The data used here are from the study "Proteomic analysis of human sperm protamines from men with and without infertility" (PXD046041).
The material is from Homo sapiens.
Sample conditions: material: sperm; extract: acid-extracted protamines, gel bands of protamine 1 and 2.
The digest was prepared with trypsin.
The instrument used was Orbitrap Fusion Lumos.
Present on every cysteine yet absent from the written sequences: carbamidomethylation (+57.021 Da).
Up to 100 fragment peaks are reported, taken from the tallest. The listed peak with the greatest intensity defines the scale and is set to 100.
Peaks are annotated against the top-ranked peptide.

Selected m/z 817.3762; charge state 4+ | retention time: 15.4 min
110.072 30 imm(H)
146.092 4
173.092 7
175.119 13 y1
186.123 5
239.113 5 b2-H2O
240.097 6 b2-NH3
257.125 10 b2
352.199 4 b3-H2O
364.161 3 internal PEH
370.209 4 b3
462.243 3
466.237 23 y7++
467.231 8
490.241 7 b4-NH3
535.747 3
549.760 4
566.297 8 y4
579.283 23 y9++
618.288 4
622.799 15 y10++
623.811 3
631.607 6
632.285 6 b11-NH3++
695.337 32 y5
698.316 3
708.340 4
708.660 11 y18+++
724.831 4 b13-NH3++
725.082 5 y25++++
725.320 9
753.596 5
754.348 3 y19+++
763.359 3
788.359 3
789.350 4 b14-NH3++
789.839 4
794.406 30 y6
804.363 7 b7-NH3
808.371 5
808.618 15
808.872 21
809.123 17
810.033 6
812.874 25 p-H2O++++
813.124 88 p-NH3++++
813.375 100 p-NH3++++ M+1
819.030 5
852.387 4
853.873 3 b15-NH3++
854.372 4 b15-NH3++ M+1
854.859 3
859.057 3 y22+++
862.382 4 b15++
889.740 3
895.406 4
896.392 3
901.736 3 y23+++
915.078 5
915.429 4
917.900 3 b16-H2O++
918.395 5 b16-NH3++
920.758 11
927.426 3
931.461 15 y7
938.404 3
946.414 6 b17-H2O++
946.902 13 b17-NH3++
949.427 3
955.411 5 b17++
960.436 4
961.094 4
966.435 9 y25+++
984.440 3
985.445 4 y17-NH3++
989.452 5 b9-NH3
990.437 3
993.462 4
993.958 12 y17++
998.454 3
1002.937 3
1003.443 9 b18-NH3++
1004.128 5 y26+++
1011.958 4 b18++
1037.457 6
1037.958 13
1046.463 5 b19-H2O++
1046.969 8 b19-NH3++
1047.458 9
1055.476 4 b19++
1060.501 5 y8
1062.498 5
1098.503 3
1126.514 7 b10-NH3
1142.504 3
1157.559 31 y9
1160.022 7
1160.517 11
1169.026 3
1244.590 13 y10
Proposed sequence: QQLHGQEQGHHGQEEQ(+0.98)GLSPEHVEVYER
Probability correct: 65%
Runners-up: QQLHGQEQGHHGQ(+0.98)EEQGLSPEHVEVYER (15%); QQLHGQEQ(+0.98)GHHGQEEQGLSPEHVEVYER (5%)
The doubt is over which residue is modified.
Protein's organism: Homo sapiens
Neutral mass: 3265.476 Da